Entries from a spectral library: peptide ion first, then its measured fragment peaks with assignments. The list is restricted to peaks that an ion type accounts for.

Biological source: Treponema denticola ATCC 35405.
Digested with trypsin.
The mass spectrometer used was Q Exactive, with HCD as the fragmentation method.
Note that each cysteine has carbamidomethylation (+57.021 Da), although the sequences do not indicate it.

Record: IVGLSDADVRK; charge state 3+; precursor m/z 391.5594
129.102 31 y(1)-H2O
130.086 17 y(1)-NH3
143.118 100 internal GL-CO
147.113 33 y(1)
171.113 21 internal GL
173.129 6 internal LS-CO
175.071 6 internal SD-CO
185.165 59 a(2)
201.123 6 internal LS
203.067 10 internal SD
213.160 8 b(2)
258.144 6 internal GLS
286.187 6 y(2)-NH3
303.214 7 y(2)
385.255 5 y(3)-NH3
395.707 10 y(7)(2+)
402.283 87 y(3)
517.309 16 y(4)
588.347 32 y(5)
703.373 23 y(6)
790.405 53 y(7)
960.513 8 y(9)
Certainty: almost certain, 99%

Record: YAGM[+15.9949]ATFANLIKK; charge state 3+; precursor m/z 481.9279
120.081 74 imm F
129.102 60 y(1)-H2O
130.086 12 y(1)-NH3
136.076 100 imm Y
147.113 17 y(1)
186.088 5 internal AN
200.140 5 internal NL-CO
205.064 9 internal GM[+15.9949]
207.113 21 a(2)
217.098 5 b(2)-H2O
228.135 5 internal NL
235.107 6 b(2)
242.187 5 internal IK
275.207 12 y(2)
276.102 8 internal AGM[+15.9949]
292.129 5 b(3)
299.171 8 internal ANL
333.157 6 internal FAN
388.293 5 y(3)
686.461 5 y(6)
833.529 5 y(7)
1005.610 5 y(9)
Certainty: almost certain, 99%

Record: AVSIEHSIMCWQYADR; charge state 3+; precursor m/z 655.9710
133.043 18 imm C(cam)
136.076 34 imm Y
143.118 100 a(2)
158.093 11 y(1)-NH3
159.092 69 imm W
171.113 25 b(2)
173.129 25 internal SI-CO
175.119 78 y(1)
201.124 14 internal SI
225.099 15 internal HS
240.135 11 b(3)-H2O
249.098 11 internal EH-H2O
267.109 20 internal EH
361.184 21 y(3)
467.225 15 internal SIEH
524.247 54 y(4)
635.280 22 y(5)-NH3
652.305 26 y(5)
706.353 12 b(7)-H2O
724.365 13 b(7)
819.436 12 b(8)-H2O
838.381 21 y(6)
998.414 18 y(7)
1129.459 18 y(8)
1329.568 21 y(10)
Certainty: almost certain, 99%